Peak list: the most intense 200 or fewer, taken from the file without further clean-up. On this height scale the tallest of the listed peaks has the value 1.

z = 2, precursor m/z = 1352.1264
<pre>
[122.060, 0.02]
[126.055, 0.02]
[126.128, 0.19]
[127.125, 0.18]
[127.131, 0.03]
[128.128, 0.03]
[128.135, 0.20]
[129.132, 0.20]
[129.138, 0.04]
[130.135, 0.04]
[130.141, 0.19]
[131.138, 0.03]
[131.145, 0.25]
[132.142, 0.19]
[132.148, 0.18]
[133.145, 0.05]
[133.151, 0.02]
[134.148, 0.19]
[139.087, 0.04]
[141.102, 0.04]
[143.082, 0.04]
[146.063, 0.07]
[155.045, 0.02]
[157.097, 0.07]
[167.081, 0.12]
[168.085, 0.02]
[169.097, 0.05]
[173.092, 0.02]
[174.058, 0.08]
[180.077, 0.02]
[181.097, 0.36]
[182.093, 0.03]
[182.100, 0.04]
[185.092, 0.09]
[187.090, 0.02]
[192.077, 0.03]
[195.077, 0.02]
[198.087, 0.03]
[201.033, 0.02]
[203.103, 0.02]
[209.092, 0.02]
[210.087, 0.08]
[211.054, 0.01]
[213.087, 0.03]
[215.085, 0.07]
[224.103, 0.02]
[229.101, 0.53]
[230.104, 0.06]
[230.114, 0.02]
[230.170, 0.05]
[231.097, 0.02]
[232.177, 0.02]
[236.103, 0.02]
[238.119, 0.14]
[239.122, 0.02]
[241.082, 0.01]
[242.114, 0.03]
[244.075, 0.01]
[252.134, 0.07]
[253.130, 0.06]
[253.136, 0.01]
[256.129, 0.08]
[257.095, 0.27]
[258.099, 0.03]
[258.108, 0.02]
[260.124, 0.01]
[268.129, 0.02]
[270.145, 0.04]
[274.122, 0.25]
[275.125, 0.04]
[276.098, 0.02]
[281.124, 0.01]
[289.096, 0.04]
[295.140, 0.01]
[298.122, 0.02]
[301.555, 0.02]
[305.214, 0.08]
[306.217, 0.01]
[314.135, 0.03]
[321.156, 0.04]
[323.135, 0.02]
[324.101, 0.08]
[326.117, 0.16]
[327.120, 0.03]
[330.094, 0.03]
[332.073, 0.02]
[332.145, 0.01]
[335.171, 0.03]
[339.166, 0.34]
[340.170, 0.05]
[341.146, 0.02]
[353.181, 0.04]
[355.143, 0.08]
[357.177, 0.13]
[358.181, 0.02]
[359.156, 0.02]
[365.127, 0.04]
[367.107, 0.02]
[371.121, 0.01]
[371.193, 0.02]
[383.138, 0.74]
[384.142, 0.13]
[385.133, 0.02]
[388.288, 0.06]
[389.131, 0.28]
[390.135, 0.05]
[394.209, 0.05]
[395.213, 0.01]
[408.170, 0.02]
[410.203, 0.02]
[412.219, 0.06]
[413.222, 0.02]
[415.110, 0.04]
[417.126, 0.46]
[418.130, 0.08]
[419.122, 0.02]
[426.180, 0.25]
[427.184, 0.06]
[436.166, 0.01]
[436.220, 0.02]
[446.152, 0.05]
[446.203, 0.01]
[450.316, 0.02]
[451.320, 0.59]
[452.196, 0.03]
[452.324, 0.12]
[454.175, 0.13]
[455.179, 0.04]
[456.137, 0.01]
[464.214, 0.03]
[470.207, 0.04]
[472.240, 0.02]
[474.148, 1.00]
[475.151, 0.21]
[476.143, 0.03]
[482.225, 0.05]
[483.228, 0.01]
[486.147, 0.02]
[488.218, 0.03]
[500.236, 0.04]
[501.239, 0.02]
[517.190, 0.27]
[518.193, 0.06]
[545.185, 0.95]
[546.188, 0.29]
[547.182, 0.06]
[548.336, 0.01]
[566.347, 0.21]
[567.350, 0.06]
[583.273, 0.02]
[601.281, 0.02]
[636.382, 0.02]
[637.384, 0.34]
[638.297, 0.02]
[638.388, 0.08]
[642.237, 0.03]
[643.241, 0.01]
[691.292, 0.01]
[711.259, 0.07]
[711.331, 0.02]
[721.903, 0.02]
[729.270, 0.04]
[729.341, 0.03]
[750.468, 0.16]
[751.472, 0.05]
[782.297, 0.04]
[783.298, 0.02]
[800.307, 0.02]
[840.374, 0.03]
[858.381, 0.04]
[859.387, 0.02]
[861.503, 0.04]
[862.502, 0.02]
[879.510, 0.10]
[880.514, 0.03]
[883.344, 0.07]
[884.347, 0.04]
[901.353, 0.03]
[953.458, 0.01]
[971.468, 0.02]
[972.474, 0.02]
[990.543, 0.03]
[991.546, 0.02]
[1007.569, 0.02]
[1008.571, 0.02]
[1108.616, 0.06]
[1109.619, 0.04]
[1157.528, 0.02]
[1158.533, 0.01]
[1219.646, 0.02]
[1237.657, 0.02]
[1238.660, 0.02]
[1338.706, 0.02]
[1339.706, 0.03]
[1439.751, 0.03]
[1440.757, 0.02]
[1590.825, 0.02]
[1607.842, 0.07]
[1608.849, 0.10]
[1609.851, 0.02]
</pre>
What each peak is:
y1 +K[TMTpro] 451.32
y2 +D 566.35
y3 +A 637.38
y4 +I 750.47
y5 +E 879.51
y6 +Q 1007.57
y7 +T 1108.62
y8 +E 1237.66
y9 +T 1338.71
y10 +T 1439.75
y12 +PA 1607.84
b1 +[Acetyl]-M 174.06
y2-H2O 548.34
y5-H2O 861.50
y6-NH3 990.54
y8-H2O 1219.65
y12-NH3 1590.83
a1 146.06
cleaved tag 305.21
reporter 126.13
reporter 127.13
reporter 127.13
reporter 128.13
reporter 128.14
reporter 129.13
reporter 129.14
reporter 130.14
reporter 130.14
reporter 131.14
reporter 131.15
reporter 132.14
reporter 132.15
reporter 133.15
reporter 133.15
reporter 134.15
cleaved tag 13C 306.22
y1 13C 452.32
y2 13C 567.35
y3 13C 638.39
y4 13C 751.47
y5-H2O 13C 862.50
y5 13C 880.51
y6-NH3 13C 991.55
y6 13C 1008.57
y7 13C 1109.62
y8 13C 1238.66
y9 13C 1339.71
y10 13C 1440.76
y12 13C 1608.85
y12 13C2 1609.85
Top candidate: [Acetyl]-MMC[Carbamidomethyl]GAPSATM[Oxidation]PATTETQEIADK[TMTpro] (confidence 75%) / [Acetyl]-MM[Oxidation]C[Carbamidomethyl]GAPSATMPATTETQEIADK[TMTpro] (confidence 10%)
Protein's organism: Rattus norvegicus
Measured neutral mass: 2702.238 Da

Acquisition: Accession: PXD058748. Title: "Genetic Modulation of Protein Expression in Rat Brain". Sample origin: Rattus norvegicus. Sample details: material: whole brain. Protease for the digest: trypsin. Mass spectrometer: Orbitrap Fusion. Fragmentation method: HCD.